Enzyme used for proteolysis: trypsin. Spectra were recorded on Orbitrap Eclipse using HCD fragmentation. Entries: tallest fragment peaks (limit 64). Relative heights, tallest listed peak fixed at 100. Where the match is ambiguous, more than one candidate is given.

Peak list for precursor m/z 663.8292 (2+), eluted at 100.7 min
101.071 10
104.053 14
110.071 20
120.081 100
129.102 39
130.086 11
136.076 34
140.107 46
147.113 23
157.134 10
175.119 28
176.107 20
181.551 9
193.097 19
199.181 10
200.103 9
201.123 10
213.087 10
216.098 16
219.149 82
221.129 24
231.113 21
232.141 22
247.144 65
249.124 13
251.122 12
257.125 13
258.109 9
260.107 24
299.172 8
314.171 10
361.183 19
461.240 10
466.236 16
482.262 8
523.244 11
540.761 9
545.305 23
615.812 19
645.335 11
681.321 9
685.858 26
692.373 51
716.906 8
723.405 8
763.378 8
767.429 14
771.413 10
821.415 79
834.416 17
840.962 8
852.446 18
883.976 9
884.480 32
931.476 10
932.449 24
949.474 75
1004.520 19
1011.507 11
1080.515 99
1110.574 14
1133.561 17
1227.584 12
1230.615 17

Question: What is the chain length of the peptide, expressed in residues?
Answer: The peptide is 10 residues long.

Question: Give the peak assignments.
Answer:
m/z 101.071: immonium Q
m/z 104.053: immonium M
m/z 120.081: immonium F
m/z 175.119: y1+
m/z 219.149: a2+
m/z 232.141: y2+
m/z 247.144: b2+
m/z 258.109: int. QE
m/z 260.107: int. MQ
m/z 314.171: int. K[+56.0262]E
m/z 361.183: y3+
m/z 461.240: int. EFK[+56.0262]
m/z 466.236: y7-H2O++
m/z 540.761: y8++
m/z 545.305: y4+
m/z 692.373: y5+
m/z 821.415: y6+
m/z 932.449: y7-NH3+
m/z 949.474: y7+
m/z 1080.515: y8+
m/z 1227.584: y9+

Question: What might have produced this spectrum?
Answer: VFMQEFK[+56.0262]EGR
Reliability: 90%
Alternatives: none close

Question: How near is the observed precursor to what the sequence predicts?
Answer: Theoretical m/z = 663.8292, thus error = 0.0 ppm.

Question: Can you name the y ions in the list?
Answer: y1, y2, y3, y4, y5, y6, y7, y8 and y9.

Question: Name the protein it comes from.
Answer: Actin-related protein 2/3 complex subunit 2 (ARPC2, O15144, Homo sapiens), residues 180 to 189.

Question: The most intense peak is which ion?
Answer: mz=120.081; ion=immonium F; description=the immonium ion of phenylalanine